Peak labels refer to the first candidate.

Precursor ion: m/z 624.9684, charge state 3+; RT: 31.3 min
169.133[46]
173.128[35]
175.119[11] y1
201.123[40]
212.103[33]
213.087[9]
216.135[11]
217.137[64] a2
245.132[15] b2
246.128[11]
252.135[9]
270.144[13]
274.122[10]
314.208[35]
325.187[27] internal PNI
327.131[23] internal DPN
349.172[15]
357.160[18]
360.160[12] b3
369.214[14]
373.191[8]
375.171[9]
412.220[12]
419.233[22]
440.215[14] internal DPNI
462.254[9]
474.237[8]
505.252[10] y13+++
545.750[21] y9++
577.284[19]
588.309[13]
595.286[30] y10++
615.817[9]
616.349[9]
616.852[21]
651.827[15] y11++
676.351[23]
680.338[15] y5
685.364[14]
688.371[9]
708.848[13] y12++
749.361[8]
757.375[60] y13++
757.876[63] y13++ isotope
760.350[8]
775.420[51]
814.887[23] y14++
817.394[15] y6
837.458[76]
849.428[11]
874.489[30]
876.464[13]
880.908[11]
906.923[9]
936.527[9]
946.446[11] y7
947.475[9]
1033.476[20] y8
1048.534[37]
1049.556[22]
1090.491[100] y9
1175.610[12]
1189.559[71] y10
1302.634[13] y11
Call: IMDPNIVGSEHYD[Carbamidomethyl]VAR
Assignment confidence: medium
Measured neutral mass: 1871.883 Da

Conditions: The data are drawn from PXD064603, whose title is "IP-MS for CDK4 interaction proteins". The sample under study is from Homo sapiens. Recorded for this sample: strain: HEK-293T; material: cells; genotype: Flag empty vector; treatment: anti-Flag immunoprecipitation; time: 48 h after transfection; extract: Flag M2-agarose pull-down, SDS-PAGE. Protein cleavage by trypsin. The measurements used Orbitrap Fusion Lumos as the mass spectrometer and HCD for fragmentation.